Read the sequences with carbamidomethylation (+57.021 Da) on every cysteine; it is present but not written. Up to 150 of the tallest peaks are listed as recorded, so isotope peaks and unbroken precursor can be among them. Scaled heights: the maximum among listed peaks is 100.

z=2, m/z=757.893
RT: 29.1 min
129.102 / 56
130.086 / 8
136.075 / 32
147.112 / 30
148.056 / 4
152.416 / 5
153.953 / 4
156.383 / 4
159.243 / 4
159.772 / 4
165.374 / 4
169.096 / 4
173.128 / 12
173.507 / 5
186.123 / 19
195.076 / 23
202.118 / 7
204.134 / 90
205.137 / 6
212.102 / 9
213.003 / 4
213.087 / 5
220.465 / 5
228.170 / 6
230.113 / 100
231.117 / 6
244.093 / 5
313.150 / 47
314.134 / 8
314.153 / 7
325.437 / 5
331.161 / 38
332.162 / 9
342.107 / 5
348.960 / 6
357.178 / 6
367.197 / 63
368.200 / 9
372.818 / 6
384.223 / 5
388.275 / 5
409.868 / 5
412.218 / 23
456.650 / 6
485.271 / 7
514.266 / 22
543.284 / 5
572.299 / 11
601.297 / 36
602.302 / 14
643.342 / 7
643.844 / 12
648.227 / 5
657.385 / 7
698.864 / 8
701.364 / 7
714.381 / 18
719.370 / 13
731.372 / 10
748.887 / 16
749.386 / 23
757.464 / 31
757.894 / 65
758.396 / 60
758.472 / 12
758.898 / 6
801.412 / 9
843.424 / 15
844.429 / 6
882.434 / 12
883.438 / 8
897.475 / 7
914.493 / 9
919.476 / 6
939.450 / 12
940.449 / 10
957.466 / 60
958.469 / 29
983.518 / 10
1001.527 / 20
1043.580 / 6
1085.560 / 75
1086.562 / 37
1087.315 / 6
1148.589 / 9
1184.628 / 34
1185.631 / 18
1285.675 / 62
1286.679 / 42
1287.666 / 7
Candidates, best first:
1) TQTVKNELSFYGK - 99%
Explained intensity: 82%; Backbone bonds with an ion: 11 of 12; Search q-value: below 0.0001; Protein: Efflux transporter, RND family, MFP subunit (Fjoh_2732, A5FGB0)
Fragment assignments: 129.102 y1-18, 130.086 y1-17, 136.075 imm(Y), 147.112 y1, 186.123 y2-18, 202.118 a2, 204.134 y2, 205.137 y2 13C, 212.102 b2-18, 213.087 b2-17, 228.170 internal-VK, 230.113 b2, 231.117 b2 13C, 244.093 internal-NE, 313.150 b3-18, 314.134 b3-17, 314.153 b3-18 13C, 331.161 b3, 332.162 b3 13C, 357.178 internal-NEL, 367.197 y3, 368.200 y3 13C, 412.218 b4-18, 485.271 internal-KNEL, 514.266 y4, 543.284 y9^2, 601.297 y5, 602.302 y5 13C, 643.342 y11^2, 698.864 y12-17^2, 714.381 y6, 748.887 parent-18^2, 749.386 parent-17^2, 757.894 parent^2, 758.396 parent^2 13C, 758.898 parent^2 13C2, 801.412 b7, 843.424 y7, 844.429 y7 13C, 914.493 b8, 939.450 y8-18, 940.449 y8-18 13C, 957.466 y8, 958.469 y8 13C, 983.518 b9-18, 1001.527 b9, 1085.560 y9, 1086.562 y9 13C, 1148.589 b10, 1184.628 y10, 1185.631 y10 13C, 1285.675 y11, 1286.679 y11 13C

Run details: The biological material was derived from Flavobacterium johnsoniae UW101. Sample details: strain: UW101; extract: SDS-PAGE gel bands, trypsin digest. Protease for the digest: trypsin. Data were collected on Orbitrap Fusion Lumos.